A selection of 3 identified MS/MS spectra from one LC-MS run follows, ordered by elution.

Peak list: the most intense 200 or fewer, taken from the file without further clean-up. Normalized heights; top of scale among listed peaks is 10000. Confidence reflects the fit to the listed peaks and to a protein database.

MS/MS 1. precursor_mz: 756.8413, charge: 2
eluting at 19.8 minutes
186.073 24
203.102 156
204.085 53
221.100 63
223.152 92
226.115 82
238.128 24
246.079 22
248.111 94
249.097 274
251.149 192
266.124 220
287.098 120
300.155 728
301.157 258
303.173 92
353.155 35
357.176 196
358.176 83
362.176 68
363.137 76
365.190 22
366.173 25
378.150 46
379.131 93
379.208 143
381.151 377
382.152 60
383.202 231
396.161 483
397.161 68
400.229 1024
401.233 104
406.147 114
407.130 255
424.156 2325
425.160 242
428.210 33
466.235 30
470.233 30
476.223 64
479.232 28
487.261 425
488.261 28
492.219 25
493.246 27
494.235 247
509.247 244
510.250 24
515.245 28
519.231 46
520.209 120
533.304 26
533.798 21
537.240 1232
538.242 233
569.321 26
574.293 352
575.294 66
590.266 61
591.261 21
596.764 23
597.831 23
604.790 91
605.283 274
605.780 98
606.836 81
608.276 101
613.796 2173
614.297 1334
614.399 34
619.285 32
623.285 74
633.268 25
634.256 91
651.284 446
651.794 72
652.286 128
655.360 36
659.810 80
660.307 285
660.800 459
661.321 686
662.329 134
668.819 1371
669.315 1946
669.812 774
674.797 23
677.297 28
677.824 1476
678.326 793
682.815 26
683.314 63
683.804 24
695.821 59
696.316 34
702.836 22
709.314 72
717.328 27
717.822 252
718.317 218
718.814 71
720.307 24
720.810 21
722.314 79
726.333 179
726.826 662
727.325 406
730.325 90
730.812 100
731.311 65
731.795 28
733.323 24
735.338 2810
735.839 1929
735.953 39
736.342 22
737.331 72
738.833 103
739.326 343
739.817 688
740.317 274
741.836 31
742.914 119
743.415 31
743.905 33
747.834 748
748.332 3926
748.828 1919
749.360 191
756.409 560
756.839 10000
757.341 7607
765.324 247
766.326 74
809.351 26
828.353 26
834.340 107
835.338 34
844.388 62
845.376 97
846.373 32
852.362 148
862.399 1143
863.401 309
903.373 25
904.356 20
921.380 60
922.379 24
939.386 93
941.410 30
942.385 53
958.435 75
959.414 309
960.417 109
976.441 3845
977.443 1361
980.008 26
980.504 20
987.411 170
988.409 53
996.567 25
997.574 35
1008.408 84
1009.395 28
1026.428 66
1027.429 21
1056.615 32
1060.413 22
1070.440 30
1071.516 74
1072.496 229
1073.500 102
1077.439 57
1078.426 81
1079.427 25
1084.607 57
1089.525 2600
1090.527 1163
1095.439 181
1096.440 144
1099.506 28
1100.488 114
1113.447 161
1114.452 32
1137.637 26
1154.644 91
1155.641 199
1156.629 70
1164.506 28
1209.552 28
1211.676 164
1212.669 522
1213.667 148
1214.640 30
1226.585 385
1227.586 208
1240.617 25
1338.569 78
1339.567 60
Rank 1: [Carbamyl]-DQHLNNSSSSPQR [very strong, 99%]
Fragment ions: 238.128 is internal QH-CO, 251.149 is internal HL, 266.124 is internal QH, 287.098 is b2, 303.173 is y2, 365.190 is internal HLN, 379.208 is internal QHL, 383.202 is y3-NH3, 396.161 is a3, 397.161 is a3 M+1, 400.229 is y3, 401.233 is y3 M+1, 406.147 is b3-H2O, 407.130 is b3-NH3, 424.156 is b3, 425.160 is b3 M+1, 470.233 is y4-NH3, 479.232 is internal HLNN, 487.261 is y4, 488.261 is y4 M+1, 509.247 is a4, 510.250 is a4 M+1, 519.231 is b4-H2O, 520.209 is b4-NH3, 537.240 is b4, 538.242 is b4 M+1, 574.293 is y5, 575.294 is y5 M+1, 604.790 is y11-H2O^2, 605.283 is y11-NH3^2, 605.780 is y11-NH3^2 M+1, 613.796 is y11^2, 614.297 is y11^2 M+1, 623.285 is a5, 633.268 is b5-H2O, 634.256 is b5-NH3, 651.284 is b5, 652.286 is b5 M+1, 661.321 is y6, 662.329 is y6 M+1, 668.819 is y12-H2O^2, 669.315 is y12-NH3^2, 669.812 is y12-NH3^2 M+1, 677.824 is y12^2, 678.326 is y12^2 M+1, 737.331 is a6, 747.834 is p-H2O^2, 748.332 is p-NH3^2, 748.828 is p-NH3^2 M+1, 756.839 is p^2, 757.341 is p^2 M+1, 765.324 is b6, 766.326 is b6 M+1, 834.340 is b7-H2O, 835.338 is b7-H2O M+1, 844.388 is y8-H2O, 845.376 is y8-NH3, 846.373 is y8-NH3 M+1, 852.362 is b7, 862.399 is y8, 863.401 is y8 M+1, 921.380 is b8-H2O, 922.379 is b8-H2O M+1, 939.386 is b8, 958.435 is y9-H2O, 959.414 is y9-NH3, 960.417 is y9-NH3 M+1, 976.441 is y9, 977.443 is y9 M+1, 1008.408 is b9-H2O, 1009.395 is b9-NH3, 1026.428 is b9, 1027.429 is b9 M+1, 1071.516 is y10-H2O, 1072.496 is y10-NH3, 1073.500 is y10-NH3 M+1, 1089.525 is y10, 1090.527 is y10 M+1, 1095.439 is b10-H2O, 1096.440 is b10-H2O M+1, 1113.447 is b10, 1114.452 is b10 M+1, 1209.552 is y11-NH3, 1226.585 is y11, 1227.586 is y11 M+1, 1338.569 is b12, 1339.567 is b12 M+1

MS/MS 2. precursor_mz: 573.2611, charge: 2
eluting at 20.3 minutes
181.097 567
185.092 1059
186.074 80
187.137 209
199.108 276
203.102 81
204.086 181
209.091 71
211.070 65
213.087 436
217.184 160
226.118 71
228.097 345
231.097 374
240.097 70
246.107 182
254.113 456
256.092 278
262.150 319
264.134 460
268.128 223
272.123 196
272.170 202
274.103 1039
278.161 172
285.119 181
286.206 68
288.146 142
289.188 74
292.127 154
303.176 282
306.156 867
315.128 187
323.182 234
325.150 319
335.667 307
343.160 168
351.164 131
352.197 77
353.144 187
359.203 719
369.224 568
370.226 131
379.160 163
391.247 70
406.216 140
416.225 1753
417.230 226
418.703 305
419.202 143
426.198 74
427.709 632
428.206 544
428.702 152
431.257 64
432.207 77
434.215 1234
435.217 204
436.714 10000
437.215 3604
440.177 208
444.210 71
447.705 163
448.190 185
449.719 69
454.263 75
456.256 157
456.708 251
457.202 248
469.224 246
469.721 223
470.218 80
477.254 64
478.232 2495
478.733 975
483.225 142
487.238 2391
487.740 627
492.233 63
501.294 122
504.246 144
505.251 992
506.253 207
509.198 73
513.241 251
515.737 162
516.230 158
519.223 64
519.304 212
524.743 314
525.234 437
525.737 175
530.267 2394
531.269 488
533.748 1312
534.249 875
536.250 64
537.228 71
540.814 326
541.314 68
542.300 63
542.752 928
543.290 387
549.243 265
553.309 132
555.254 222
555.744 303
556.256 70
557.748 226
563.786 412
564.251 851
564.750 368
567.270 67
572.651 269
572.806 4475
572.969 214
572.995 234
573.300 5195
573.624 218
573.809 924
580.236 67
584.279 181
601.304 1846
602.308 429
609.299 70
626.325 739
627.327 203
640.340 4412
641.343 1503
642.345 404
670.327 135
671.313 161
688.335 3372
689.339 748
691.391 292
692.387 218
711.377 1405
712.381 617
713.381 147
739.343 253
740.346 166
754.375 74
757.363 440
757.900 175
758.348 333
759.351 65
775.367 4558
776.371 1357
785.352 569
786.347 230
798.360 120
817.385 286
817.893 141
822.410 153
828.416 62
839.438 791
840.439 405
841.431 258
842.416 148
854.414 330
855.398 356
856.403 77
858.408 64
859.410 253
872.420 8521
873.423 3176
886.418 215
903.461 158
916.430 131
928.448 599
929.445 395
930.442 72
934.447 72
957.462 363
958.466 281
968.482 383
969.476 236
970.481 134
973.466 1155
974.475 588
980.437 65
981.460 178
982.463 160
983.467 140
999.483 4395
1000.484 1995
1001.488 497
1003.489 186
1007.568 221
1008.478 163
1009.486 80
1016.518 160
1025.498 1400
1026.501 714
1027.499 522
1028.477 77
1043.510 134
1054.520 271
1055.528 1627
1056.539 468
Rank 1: [Carbamyl]-ETPSSANGPSR [very strong, 99%]
Fragment ions: 181.097 is internal TP-H2O, 185.092 is internal PS, 199.108 is internal TP, 246.107 is a2, 254.113 is internal PSS-H2O, 256.092 is b2-H2O, 262.150 is y2, 272.123 is internal PSS, 274.103 is b2, 335.667 is y7-H2O^2, 343.160 is a3, 353.144 is b3-H2O, 359.203 is y3, 416.225 is y4, 417.230 is y4 M+1, 427.709 is y9-H2O^2, 436.714 is y9^2, 437.215 is y9^2 M+1, 440.177 is b4-H2O, 457.202 is internal PSSAN, 478.232 is y10-H2O^2, 478.733 is y10-H2O^2 M+1, 487.238 is y10^2, 487.740 is y10^2 M+1, 513.241 is y5-NH3, 530.267 is y5, 531.269 is y5 M+1, 564.251 is p-H2O^2, 564.750 is p-H2O^2 M+1, 584.279 is y6-NH3, 601.304 is y6, 602.308 is y6 M+1, 670.327 is y7-H2O, 671.313 is y7-NH3, 688.335 is y7, 689.339 is y7 M+1, 757.363 is y8-H2O, 758.348 is y8-NH3, 759.351 is y8-NH3 M+1, 775.367 is y8, 776.371 is y8 M+1, 854.414 is y9-H2O, 855.398 is y9-NH3, 856.403 is y9-NH3 M+1, 872.420 is y9, 873.423 is y9 M+1, 973.466 is y10, 974.475 is y10 M+1

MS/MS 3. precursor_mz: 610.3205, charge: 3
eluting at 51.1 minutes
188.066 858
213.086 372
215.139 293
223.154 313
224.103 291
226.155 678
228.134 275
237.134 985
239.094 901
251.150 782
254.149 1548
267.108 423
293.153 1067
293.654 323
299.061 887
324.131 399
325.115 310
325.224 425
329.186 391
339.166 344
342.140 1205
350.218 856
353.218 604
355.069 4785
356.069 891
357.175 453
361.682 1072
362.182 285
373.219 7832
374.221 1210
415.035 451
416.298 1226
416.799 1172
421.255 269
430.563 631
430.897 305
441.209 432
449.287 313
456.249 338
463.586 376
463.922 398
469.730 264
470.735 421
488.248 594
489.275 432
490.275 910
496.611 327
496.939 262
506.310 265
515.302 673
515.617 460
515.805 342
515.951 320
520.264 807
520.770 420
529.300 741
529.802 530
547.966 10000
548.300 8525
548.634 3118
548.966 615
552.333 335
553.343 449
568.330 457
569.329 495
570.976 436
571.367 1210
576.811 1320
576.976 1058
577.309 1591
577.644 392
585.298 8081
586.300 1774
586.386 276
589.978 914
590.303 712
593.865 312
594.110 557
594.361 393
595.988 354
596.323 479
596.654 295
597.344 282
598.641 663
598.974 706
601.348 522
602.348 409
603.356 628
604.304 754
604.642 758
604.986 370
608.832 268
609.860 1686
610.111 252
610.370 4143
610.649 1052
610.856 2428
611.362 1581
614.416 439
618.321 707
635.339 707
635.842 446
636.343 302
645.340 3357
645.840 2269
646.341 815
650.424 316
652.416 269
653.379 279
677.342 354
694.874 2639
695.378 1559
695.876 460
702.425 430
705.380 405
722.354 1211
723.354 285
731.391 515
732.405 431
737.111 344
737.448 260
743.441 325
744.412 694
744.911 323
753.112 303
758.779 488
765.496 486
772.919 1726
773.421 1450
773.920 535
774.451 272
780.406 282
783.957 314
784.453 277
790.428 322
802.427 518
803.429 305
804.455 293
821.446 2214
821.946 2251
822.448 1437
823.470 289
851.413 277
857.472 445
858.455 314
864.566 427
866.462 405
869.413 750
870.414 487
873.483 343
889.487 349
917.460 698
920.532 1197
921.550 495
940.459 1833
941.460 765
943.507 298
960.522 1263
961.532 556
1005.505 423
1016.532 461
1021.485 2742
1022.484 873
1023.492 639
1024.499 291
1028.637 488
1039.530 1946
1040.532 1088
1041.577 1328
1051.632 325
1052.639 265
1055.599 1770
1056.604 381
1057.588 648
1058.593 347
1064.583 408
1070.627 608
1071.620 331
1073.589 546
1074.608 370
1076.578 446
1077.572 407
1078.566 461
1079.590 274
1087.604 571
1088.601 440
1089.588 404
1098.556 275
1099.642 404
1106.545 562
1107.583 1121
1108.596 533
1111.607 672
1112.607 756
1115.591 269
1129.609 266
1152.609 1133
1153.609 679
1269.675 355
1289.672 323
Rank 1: [Carbamyl]-GSPGVVHLVAFHPDPTR [very strong, 99%]
Fragment ions: 188.066 is b2, 213.086 is internal PD, 223.154 is internal HL-CO, 237.134 is internal VH, 251.150 is internal HL, 254.149 is internal PGV, 267.108 is b3-H2O, 293.153 is y5^2, 293.654 is y5^2 M+1, 324.131 is b4-H2O, 342.140 is b4, 350.218 is internal VHL, 353.218 is internal PGVV, 361.682 is y6^2, 362.182 is y6^2 M+1, 373.219 is y3, 374.221 is y3 M+1, 421.255 is internal HLVA, 441.209 is b5, 449.287 is internal VVHL, 470.735 is y8^2, 488.248 is y4, 490.275 is internal PGVVH, 515.617 is y14^3, 515.951 is y14^3 M+1, 520.264 is y9^2, 520.770 is y9^2 M+1, 547.966 is y15^3, 548.300 is y15^3 M+1, 548.634 is y15^3 M+2, 548.966 is y15^3 M+3, 576.811 is y10^2, 576.976 is y16^3, 577.309 is y16^3 M+1, 577.644 is y16^3 M+2, 585.298 is y5, 586.300 is y5 M+1, 603.356 is internal PGVVHL, 645.340 is y11^2, 645.840 is y11^2 M+1, 646.341 is y11^2 M+2, 677.342 is b7, 694.874 is y12^2, 695.378 is y12^2 M+1, 695.876 is y12^2 M+2, 722.354 is y6, 723.354 is y6 M+1, 744.412 is y13^2, 744.911 is y13^2 M+1, 772.919 is y14^2, 773.421 is y14^2 M+1, 773.920 is y14^2 M+2, 821.446 is y15^2, 821.946 is y15^2 M+1, 822.448 is y15^2 M+2, 851.413 is y7-H2O, 889.487 is b9, 940.459 is y8, 941.460 is y8 M+1, 960.522 is b10, 961.532 is b10 M+1, 1039.530 is y9, 1040.532 is y9 M+1, 1079.590 is a11, 1089.588 is b11-H2O, 1107.583 is b11, 1108.596 is b11 M+1, 1152.609 is y10, 1153.609 is y10 M+1, 1289.672 is y11

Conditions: Derived from Homo sapiens. Digestion protease: trypsin. Peptides were fragmented with HCD.